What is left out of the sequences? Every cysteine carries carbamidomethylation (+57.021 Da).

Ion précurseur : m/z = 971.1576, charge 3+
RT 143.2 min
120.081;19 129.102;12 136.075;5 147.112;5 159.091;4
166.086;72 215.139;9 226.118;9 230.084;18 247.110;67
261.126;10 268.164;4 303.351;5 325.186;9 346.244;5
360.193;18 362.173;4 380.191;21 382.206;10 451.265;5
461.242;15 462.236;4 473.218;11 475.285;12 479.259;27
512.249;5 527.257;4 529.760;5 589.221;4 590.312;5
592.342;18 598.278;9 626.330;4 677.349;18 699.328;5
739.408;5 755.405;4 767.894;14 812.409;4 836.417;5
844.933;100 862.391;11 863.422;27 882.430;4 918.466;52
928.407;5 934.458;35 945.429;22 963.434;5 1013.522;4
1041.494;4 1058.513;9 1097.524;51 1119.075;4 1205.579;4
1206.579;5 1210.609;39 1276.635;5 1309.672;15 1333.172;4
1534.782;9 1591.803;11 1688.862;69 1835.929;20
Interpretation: unassigned

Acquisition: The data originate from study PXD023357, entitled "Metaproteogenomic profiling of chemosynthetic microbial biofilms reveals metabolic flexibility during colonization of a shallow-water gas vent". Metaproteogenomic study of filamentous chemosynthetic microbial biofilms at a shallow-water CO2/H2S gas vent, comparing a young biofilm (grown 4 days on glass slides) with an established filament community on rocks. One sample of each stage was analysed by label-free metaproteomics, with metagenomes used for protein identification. The sample: organism: microbial mat metagenome (Epsilon- and Gammaproteobacteria); material: filamentous microbial biofilm; setting: shallow-water marine gas vent, about 3 m depth; extract: total protein, Laemmli buffer and urea, in-gel trypsin digest; method: label-free nanoLC-MS/MS, C18, Q Exactive HF, data-dependent acquisition. Proteolysis: trypsin.